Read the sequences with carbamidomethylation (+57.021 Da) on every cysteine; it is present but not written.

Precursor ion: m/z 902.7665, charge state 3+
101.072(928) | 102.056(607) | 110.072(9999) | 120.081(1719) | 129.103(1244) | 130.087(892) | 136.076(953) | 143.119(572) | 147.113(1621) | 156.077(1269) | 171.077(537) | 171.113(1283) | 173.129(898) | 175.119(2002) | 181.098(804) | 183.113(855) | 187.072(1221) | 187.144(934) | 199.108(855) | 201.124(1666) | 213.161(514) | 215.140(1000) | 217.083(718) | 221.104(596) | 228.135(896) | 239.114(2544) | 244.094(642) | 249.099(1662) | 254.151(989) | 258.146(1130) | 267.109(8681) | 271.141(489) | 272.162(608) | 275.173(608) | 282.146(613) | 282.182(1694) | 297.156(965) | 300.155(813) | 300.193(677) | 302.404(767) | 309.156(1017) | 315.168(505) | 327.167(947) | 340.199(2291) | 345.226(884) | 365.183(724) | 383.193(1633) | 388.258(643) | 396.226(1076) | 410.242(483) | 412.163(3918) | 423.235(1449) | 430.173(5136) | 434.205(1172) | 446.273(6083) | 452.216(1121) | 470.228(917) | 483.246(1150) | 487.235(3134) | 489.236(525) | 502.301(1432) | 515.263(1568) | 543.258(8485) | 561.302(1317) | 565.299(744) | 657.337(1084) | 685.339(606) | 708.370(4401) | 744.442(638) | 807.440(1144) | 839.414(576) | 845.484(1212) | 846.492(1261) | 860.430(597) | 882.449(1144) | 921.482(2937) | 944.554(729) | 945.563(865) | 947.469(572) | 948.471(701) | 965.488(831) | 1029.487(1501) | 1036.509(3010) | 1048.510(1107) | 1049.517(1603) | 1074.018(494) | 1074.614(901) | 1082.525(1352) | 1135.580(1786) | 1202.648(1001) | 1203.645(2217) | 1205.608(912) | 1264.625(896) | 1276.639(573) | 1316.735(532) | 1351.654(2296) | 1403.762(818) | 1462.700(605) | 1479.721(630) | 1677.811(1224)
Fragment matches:
y1	175.12
y3	345.23
y4	446.27
y5	561.30
y6	708.37
y7	807.44
y8	921.48
y9	1036.51
y10	1135.58
y11	1264.63
y12	1351.65
y13	1479.72
y15	1677.81
y15++	839.41
y18++	1082.53
b2	267.11
b3	430.17
b4	543.26
b6	882.45
b7	1029.49
y18-NH3++	1074.02
b2-H2O	249.10
b3-H2O	412.16
b7-CH4SO	965.49
a2	239.11
a4	515.26
internal GL-CO	143.12
internal GL	171.11
internal PT-H2O	181.10
internal PT	199.11
internal SE	217.08
internal TGL-H2O	254.15
internal TGL	272.16
internal PTQ-H2O	309.16
internal PTQ	327.17
internal PK(gg)	340.20
internal PK(gg)M(ox)	487.24
internal PK(gg)M(ox)PT	685.34
immonium Q	101.07
immonium E	102.06
immonium H	110.07
immonium F	120.08
immonium Y	136.08
Best match: HEYLPK(gg)M(ox)PTQSEVDNVFDTGLR, 0.99
Bonds covered: 17 of 21
Protein's organism: Homo sapiens
Residues the ladder does not order: H1-E2, P5-K6, P8-T9, G20-L21

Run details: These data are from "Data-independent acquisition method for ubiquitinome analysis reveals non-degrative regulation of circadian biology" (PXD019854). The sample was sourced from Homo sapiens. Sample details: strain: U2OS; material: cells; treatment: MG132 (proteasome inhibitor); dose: 10 µM; time: 4 h; medium: DMEM with 10% fetal bovine serum; extract: diGly (K-ε-GG) antibody enrichment; fraction: pool P1. The protease here was trypsin. The fragmentation method was HCD, and the measurements were made on Q Exactive.